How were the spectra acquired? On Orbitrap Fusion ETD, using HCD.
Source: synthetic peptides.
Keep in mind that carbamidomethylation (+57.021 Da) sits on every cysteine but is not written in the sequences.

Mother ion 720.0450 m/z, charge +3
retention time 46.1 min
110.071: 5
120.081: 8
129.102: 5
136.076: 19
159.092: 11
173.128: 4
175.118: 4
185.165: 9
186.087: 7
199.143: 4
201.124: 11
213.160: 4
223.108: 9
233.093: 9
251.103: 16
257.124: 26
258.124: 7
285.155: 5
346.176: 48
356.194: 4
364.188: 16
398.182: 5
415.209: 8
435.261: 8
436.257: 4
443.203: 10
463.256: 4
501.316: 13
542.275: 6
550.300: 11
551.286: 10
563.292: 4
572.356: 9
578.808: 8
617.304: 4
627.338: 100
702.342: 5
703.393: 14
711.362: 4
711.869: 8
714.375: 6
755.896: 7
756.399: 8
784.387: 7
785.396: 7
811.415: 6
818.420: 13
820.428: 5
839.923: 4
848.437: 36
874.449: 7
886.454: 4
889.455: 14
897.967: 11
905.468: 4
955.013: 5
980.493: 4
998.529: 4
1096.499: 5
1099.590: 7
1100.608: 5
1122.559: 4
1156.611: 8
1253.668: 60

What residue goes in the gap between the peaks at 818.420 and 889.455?
That is a gap of 71.035, so it matches alanine (A) (residue mass 71.037).

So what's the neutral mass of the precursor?
(m/z − 1.00728) × 3 = 2157.113 Da.

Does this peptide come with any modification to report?
No modifications to list.

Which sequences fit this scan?
YSLVGQAWPGPLADMAPTRK
Match probability: 0.99

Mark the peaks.
* 129.102 = y1-H2O+
* 136.076 = immonium Y
* 159.092 = immonium W
* 173.128 = internal SL-CO
* 185.165 = internal LV-CO
* 186.087 = internal GQ
* 201.124 = internal SL
* 213.160 = internal LV
* 223.108 = a2+
* 233.093 = b2-H2O+
* 251.103 = b2+
* 257.124 = internal GQA
* 258.124 = internal AW
* 285.155 = internal VGQ
* 346.176 = b3-H2O+
* 356.194 = internal VGQA
* 364.188 = b3+
* 435.261 = a4+
* 436.257 = internal PGPLA
* 443.203 = internal GQAW
* 463.256 = b4+
* 501.316 = y4+
* 550.300 = y10++
* 551.286 = internal PGPLAD
* 572.356 = y5+
* 578.808 = y11++
* 627.338 = y12++
* 702.342 = b7-NH3+
* 703.393 = y6+
* 711.869 = y13-NH3++
* 714.375 = parent-NH3+++
* 755.896 = y14++
* 756.399 = y14++ M+1
* 811.415 = y15-NH3++
* 818.420 = y7+
* 839.923 = y16-NH3++
* 848.437 = y16++
* 889.455 = y8+
* 897.967 = y17++
* 1099.590 = y10+
* 1100.608 = y10+ M+1
* 1253.668 = y12+

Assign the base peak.
The ion y12++ accounts for m/z 627.338: the last 12 residues (PGPLADMAPTRK), charge 2+.